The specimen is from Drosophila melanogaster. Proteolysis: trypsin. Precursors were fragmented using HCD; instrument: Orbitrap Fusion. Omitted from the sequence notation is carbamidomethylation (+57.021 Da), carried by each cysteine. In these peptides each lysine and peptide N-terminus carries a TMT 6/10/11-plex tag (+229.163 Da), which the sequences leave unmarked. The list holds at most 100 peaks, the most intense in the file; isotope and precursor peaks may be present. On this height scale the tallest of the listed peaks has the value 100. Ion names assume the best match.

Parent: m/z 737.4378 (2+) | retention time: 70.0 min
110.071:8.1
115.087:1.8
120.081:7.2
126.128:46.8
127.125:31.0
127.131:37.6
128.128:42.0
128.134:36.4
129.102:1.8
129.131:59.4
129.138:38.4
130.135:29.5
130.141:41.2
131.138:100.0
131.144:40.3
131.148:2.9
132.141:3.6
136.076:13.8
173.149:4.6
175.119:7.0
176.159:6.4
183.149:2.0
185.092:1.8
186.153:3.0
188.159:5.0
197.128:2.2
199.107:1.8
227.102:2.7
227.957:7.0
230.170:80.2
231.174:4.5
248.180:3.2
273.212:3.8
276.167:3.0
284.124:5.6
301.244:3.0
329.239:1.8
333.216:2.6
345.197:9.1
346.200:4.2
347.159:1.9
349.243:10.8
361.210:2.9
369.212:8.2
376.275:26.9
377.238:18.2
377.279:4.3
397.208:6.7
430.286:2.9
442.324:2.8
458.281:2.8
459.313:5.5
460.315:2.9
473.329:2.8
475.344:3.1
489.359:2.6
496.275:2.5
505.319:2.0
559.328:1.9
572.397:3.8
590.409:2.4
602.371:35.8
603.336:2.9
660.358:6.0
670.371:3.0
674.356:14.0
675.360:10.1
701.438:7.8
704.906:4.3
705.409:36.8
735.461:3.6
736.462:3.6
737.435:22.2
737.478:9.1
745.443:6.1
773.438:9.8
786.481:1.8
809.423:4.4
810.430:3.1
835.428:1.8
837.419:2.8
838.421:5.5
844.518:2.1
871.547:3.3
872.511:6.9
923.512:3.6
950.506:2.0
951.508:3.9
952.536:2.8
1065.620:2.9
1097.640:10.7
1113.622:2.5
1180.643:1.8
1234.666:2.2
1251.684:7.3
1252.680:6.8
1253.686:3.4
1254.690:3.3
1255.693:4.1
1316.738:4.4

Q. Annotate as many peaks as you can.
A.
* 376.275 = y1
* 505.319 = y2
* 602.371 = y3
* 701.438 = y4
* 871.547 = y6
* 1097.640 = y8
* 377.238 = b1
* 603.336 = b3
* 660.358 = b4
* 773.438 = b5
* 872.511 = b6
* 349.243 = a1
* 745.443 = a5
* 844.518 = a6
* 737.435 = prec++
* 284.124 = internal PEG
* 397.208 = internal PEGI
* 496.275 = internal PEGIV
* 120.081 = immonium F
* 230.170 = intact tag
* 126.128 = tag reporter
* 127.125 = tag reporter
* 127.131 = tag reporter
* 128.128 = tag reporter
* 128.134 = tag reporter
* 129.131 = tag reporter
* 129.138 = tag reporter
* 130.135 = tag reporter
* 130.141 = tag reporter
* 131.138 = tag reporter
* 131.144 = tag reporter
* 131.148 = tag reporter
* 132.141 = tag reporter 13C
* 231.174 = intact tag 13C
* 377.279 = y1 13C

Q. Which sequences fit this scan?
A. FPEGIVPEK
How sure: 0.99

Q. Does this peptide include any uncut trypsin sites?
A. None.